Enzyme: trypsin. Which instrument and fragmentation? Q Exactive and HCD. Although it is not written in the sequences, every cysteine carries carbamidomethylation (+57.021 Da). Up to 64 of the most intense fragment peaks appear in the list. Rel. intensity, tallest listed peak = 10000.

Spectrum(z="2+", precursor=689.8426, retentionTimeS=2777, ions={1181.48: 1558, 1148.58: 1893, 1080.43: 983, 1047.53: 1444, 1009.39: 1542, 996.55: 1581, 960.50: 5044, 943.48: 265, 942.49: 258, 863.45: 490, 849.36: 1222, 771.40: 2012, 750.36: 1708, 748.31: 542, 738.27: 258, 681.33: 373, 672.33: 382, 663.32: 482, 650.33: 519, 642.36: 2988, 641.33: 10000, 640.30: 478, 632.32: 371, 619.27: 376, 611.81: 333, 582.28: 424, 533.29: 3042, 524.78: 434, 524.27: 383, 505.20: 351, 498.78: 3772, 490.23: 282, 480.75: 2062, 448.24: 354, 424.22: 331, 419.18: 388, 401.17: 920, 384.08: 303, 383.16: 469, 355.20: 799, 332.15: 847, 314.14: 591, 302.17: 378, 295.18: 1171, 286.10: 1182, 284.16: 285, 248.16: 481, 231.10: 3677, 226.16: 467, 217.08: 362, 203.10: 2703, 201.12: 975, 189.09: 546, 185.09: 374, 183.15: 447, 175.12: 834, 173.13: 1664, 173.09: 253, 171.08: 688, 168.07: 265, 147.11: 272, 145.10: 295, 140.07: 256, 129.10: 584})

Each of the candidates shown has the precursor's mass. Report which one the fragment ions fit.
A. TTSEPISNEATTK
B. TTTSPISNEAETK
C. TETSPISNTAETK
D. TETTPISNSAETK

Answer: C
Matching b and y ions: 9 for A, 4 for B, 13 for C and 8 for D.

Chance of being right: 0.90
Annotation:
129.10	y1-H2O
147.11	y1
203.10	a2
231.10	b2
248.16	y2
314.14	b3-H2O
332.15	b3
401.17	b4-H2O
419.18	b4
448.24	y4
480.75	y9++
524.27	y10++
524.78	y10++ isotope
681.33	precursor-NH3++
750.36	y7
863.45	y8
942.49	y9-H2O
943.48	y9-NH3
960.50	y9
1047.53	y10
1148.58	y11